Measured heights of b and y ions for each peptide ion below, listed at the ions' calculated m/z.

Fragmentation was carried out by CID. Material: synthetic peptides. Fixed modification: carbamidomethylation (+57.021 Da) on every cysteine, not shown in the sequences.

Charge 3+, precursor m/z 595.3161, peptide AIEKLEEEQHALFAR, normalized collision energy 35
175.119; 2.0 <y1>
185.128; 6.3 <b2>
197.116; 1.9 <y3++>
246.156; 6.6 <y2>
278.179; 0.3 <b5++>
289.176; 0.7 <y5++>
314.171; 5.7 <b3>
357.706; 22.4 <y6++>
393.224; 22.7 <y3>
407.221; 0.5 <b7++>
421.735; 8.2 <y7++>
442.266; 6.7 <b4>
471.743; 1.5 <b8++>
486.257; 15.3 <y8++>
506.309; 42.4 <y4>
535.772; 5.6 <b9++>
550.778; 22.0 <y9++>
555.350; 14.7 <b5>
577.346; 98.2 <y5>
604.301; 12.9 <b10++>
615.299; 24.2 <y10++>
639.820; 24.9 <b11++>
671.841; 92.8 <y11++>
684.393; 13.3 <b6>
696.362; 7.5 <b12++>
714.405; 27.3 <y6>
735.889; 35.7 <y12++>
769.896; 6.7 <b13++>
800.410; 100.0 <y13++>
813.435; 15.5 <b7>
842.463; 7.8 <y7>
856.952; 2.5 <y14++>
942.478; 13.0 <b8>
971.506; 2.2 <y8>
1070.536; 13.6 <b9>
1100.548; 3.3 <y9>
1207.595; 0.8 <b10>
1229.591; 1.7 <y10>
1342.675; 0.1 <y11>

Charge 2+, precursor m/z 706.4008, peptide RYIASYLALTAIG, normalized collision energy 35
260.160; 0.5 <y3>
320.172; 0.5 <b2>
361.208; 1.8 <y4>
433.256; 0.3 <b3>
434.240; 0.2 <b7++>
469.758; 0.5 <b8++>
474.292; 1.4 <y5>
504.293; 0.8 <b4>
526.300; 3.5 <b9++>
545.329; 1.1 <y6>
576.824; 3.7 <b10++>
591.325; 1.2 <b5>
612.343; 38.9 <b11++>
658.413; 1.0 <y7>
668.885; 100.0 <b12++>
754.388; 1.1 <b6>
821.477; 0.4 <y8>
867.472; 2.0 <b7>
908.509; 0.5 <y9>
938.509; 3.3 <b8>
979.546; 0.2 <y10>
1051.594; 5.9 <b9>
1092.630; 0.8 <y11>
1152.641; 3.1 <b10>
1223.678; 8.4 <b11>

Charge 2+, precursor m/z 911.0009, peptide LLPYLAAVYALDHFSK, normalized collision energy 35
324.228; 0.3 <b3>
381.213; 1.8 <y3>
487.292; 2.1 <b4>
490.745; 0.1 <y8++>
518.272; 5.5 <y4>
540.280; 0.1 <y9++>
600.376; 2.6 <b5>
611.317; 0.2 <y11++>
633.299; 5.8 <y5>
667.859; 2.3 <y12++>
671.413; 3.7 <b6>
742.450; 4.4 <b7>
746.383; 5.5 <y6>
749.390; 0.5 <y13++>
794.432; 0.1 <b14++>
797.917; 100.0 <y14++>
817.420; 9.6 <y7>
837.948; 0.5 <b15++>
841.518; 6.4 <b8>
854.459; 1.9 <y15++>
980.484; 20.6 <y8>
1004.582; 2.8 <b9>
1075.619; 3.3 <b10>
1079.552; 10.1 <y9>
1150.589; 11.9 <y10>
1188.703; 1.7 <b11>
1221.626; 10.7 <y11>
1303.730; 1.1 <b12>
1334.710; 2.7 <y12>
1440.789; 1.4 <b13>
1497.774; 0.8 <y13>
1587.857; 1.7 <b14>
1594.826; 3.2 <y14>
1674.889; 0.5 <b15>

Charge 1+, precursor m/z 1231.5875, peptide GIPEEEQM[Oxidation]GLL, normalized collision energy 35
449.243; 0.5 <y4>
526.251; 0.3 <b5>
577.301; 3.0 <y5>
655.293; 0.8 <b6>
706.344; 1.4 <y6>
783.352; 3.3 <b7>
835.387; 1.7 <y7>
930.387; 21.3 <b8>
964.429; 0.2 <y8>
987.409; 9.2 <b9>
1061.482; 100.0 <y9>
1100.493; 57.4 <b10>
1174.566; 0.2 <y10>

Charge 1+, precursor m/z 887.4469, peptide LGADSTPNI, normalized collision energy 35
343.198; 100.0 <y3>
357.177; 19.4 <b4>
444.209; 20.1 <b5>
444.245; 20.1 <y4>
531.277; 4.8 <y5>
545.257; 71.3 <b6>
642.309; 2.3 <b7>
646.304; 3.5 <y6>
717.341; 8.2 <y7>
756.352; 22.2 <b8>
774.363; 8.0 <y8>

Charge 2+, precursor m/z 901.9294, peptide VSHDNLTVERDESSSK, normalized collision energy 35
324.167; 9.3 <b3>
408.209; 32.4 <y4>
439.194; 27.0 <b4>
469.215; 0.6 <y8++>
518.749; 1.0 <y9++>
537.251; 38.8 <y5>
553.237; 12.7 <b5>
569.273; 0.9 <y10++>
652.278; 9.7 <y6>
666.321; 24.8 <b6>
682.836; 33.8 <y12++>
698.329; 7.6 <b12++>
740.350; 14.5 <y13++>
741.845; 6.7 <b13++>
767.368; 20.7 <b7>
785.361; 9.1 <b14++>
808.879; 100.0 <y14++>
828.877; 23.8 <b15++>
852.395; 36.9 <y15++>
866.437; 23.4 <b8>
937.422; 29.8 <y8>
995.479; 28.4 <b9>
1036.491; 29.5 <y9>
1137.538; 58.2 <y10>
1151.580; 5.5 <b10>
1250.622; 22.3 <y11>
1266.607; 67.1 <b11>
1364.665; 73.2 <y12>
1395.650; 29.6 <b12>
1479.692; 24.7 <y13>
1482.682; 5.3 <b13>
1569.714; 5.2 <b14>

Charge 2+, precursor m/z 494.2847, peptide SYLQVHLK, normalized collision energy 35
147.113; 2.4 <y1>
248.666; 0.1 <y4++>
251.103; 42.2 <b2>
260.197; 12.4 <y2>
312.695; 0.4 <y5++>
364.187; 11.8 <b3>
369.237; 37.2 <y6++>
397.256; 17.1 <y3>
421.232; 0.1 <b7++>
450.769; 12.4 <y7++>
496.324; 0.6 <y4>
591.314; 6.4 <b5>
624.383; 51.7 <y5>
728.373; 15.4 <b6>
737.467; 100.0 <y6>
841.457; 15.7 <b7>
900.530; 0.6 <y7>

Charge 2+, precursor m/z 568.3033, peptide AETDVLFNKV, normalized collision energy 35
201.087; 22.3 <b2>
246.181; 10.3 <y2>
302.135; 7.4 <b3>
360.224; 27.0 <y3>
360.226; 27.0 <y6++>
417.162; 10.8 <b4>
417.740; 1.8 <y7++>
468.263; 11.2 <y8++>
507.293; 65.7 <y4>
509.764; 76.8 <b9++>
516.230; 78.0 <b5>
532.785; 3.4 <y9++>
620.377; 59.9 <y5>
629.314; 100.0 <b6>
719.445; 15.8 <y6>
776.383; 27.8 <b7>
834.472; 16.3 <y7>
890.425; 18.8 <b8>
935.520; 57.6 <y8>
1018.520; 30.4 <b9>
1064.562; 0.2 <y9>

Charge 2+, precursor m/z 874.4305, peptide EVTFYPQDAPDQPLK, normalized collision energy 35
260.197; 0.3 <y2>
330.166; 3.2 <b3>
357.250; 4.5 <y3>
442.230; 3.0 <y8++>
477.234; 3.9 <b4>
485.308; 7.0 <y4>
506.259; 1.5 <y9++>
554.785; 7.5 <y10++>
600.335; 1.4 <y5>
636.317; 16.0 <y11++>
640.298; 16.0 <b5>
697.388; 23.2 <y6>
709.851; 9.1 <y12++>
737.350; 3.2 <b6>
760.375; 13.0 <y13++>
768.425; 13.7 <y7>
865.409; 96.9 <b7>
883.452; 4.2 <y8>
980.436; 4.0 <b8>
1011.511; 1.0 <y9>
1051.473; 9.4 <b9>
1108.563; 100.0 <y10>
1263.553; 5.3 <b11>
1271.627; 17.2 <y11>
1391.611; 8.0 <b12>
1418.695; 6.0 <y12>
1488.664; 4.1 <b13>
1519.743; 0.7 <y13>
1601.748; 1.9 <b14>
1618.811; 1.2 <y14>

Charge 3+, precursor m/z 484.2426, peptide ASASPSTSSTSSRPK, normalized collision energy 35
159.076; 5.7 <b2>
230.114; 0.4 <b3>
244.153; 0.3 <y4++>
244.166; 0.3 <y2>
287.669; 0.1 <y5++>
317.146; 2.8 <b4>
338.193; 0.2 <y6++>
381.709; 0.1 <y7++>
400.267; 0.1 <y3>
414.198; 0.1 <b5>
425.225; 0.1 <y8++>
475.749; 0.3 <y9++>
487.299; 0.1 <y4>
501.230; 0.1 <b6>
519.265; 0.5 <y10++>
567.791; 28.5 <y11++>
574.331; 0.4 <y5>
602.278; 0.6 <b7>
604.281; 0.1 <b13++>
611.307; 28.7 <y12++>
646.826; 100.0 <y13++>
652.807; 0.2 <b14++>
675.378; 0.2 <y6>
689.310; 0.1 <b8>
690.342; 14.9 <y14++>
762.410; 0.1 <y7>
776.342; 0.1 <b9>
849.442; 0.1 <y8>
877.390; 0.1 <b10>
950.490; 0.1 <y9>
1134.575; 0.1 <y11>